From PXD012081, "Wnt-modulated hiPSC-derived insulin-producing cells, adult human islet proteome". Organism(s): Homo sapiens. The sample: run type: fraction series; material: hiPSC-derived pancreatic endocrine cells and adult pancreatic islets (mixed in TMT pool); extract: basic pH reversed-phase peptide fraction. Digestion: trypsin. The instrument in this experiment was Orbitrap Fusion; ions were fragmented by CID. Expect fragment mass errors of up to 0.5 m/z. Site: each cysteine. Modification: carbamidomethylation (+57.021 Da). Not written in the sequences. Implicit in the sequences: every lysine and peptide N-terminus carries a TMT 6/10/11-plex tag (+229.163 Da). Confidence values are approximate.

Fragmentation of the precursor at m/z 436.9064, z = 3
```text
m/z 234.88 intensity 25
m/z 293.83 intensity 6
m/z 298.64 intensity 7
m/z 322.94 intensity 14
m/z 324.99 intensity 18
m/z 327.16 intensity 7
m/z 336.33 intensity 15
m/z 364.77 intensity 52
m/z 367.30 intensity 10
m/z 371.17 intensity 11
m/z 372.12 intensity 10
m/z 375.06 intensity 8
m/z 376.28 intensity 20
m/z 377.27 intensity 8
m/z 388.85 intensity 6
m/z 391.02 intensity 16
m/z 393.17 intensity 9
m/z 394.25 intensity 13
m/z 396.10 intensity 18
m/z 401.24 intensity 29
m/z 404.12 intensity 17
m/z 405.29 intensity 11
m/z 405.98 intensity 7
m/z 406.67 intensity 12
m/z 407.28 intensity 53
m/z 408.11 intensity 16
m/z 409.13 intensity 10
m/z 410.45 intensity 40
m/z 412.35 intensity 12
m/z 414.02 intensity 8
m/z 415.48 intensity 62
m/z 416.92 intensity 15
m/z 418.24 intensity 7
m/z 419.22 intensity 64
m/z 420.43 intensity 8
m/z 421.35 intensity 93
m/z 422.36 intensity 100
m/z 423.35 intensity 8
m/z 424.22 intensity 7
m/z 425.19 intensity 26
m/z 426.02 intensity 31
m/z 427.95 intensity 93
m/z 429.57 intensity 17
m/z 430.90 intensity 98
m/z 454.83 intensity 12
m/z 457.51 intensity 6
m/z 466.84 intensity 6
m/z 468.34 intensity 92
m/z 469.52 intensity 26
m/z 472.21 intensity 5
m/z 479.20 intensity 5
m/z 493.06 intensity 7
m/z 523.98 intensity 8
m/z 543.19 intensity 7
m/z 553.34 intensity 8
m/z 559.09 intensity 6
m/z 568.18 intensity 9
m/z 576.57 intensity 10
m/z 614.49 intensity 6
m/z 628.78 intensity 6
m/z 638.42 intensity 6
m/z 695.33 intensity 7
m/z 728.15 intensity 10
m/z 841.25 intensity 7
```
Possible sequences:
1) HSCGGLPPVR - 99%
Molecular formula: C53[13C]4H94N17[15N]O15S; Monoisotopic mass: 1307.6971 Da; Precursor error: +0.2 ppm; Cleavages seen: 8 of 9; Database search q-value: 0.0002; From protein: Gamma-tubulin complex component 4 (TUBGCP4, Q9UGJ1); Position in protein: 160-169; Measured neutral mass: 1307.697 Da
Peak labels:
371.17  y3 +PVR
468.34  y4 +P
234.88  y4++
638.42  y6 +GL
695.33  y7 +G
427.95  y8++ +C
367.30  b1 +H
614.49  b3 +SC
336.33  b4++ +G
728.15  b5 +G
364.77  b5++
841.25  b6 +L
421.35  b6++
568.18  b9++ +PPV
412.35  b6-H2O++
430.90  precursor-H2O+++
469.52  y4 iso1